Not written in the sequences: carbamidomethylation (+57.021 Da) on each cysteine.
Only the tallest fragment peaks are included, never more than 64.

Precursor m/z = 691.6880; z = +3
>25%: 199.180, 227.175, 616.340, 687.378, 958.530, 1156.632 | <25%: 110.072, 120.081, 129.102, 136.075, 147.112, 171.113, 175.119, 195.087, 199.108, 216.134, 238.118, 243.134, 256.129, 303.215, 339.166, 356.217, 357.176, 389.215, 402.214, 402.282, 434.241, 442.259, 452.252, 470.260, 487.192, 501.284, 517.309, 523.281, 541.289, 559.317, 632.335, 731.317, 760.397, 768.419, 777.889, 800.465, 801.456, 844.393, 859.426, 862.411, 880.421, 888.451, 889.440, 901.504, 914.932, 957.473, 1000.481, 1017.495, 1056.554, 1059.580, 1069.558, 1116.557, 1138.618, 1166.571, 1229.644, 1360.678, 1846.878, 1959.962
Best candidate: LLEYGHMLVQEQDN(+0.98)VKR - secure
Modified residues: deamidation on N14 | Formula: C90H145N25O29S | Calculated monoisotopic mass: 2072.0361 Da | Explained intensity: 38% | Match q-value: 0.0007
Interpreted peaks:
ion	m/z
imm H	110.072
imm Y	136.075
y1	175.119
a2	199.180
b2	227.175
y2	303.215
internal VQE-H2O	339.166
b3	356.217
internal VQE	357.176
y3	402.282
internal LVQE	470.260
internal EYGH	487.192
y4	517.309
y5	632.335
y6	760.397
y13²⁺	777.889
b7	844.393
y14²⁺	859.426
y7	889.440
y15-H2O²⁺	914.932
b8	957.473
y8-NH3	1000.481
y8	1017.495
b9	1056.554
y9	1116.557
y10	1229.644
y11	1360.678
y15	1846.878
y16	1959.962

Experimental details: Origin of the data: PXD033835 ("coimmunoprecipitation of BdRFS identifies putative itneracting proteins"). The biological source of the sample is Brachypodium distachyon. Sample details: material: leaf; health: healthy; extract: co-immunoprecipitation eluate, in-gel trypsin digest. Enzymatic digestion was performed using trypsin. The instrument in this experiment was Q Exactive HF. Note that fragments of known charge are reported as if singly charged.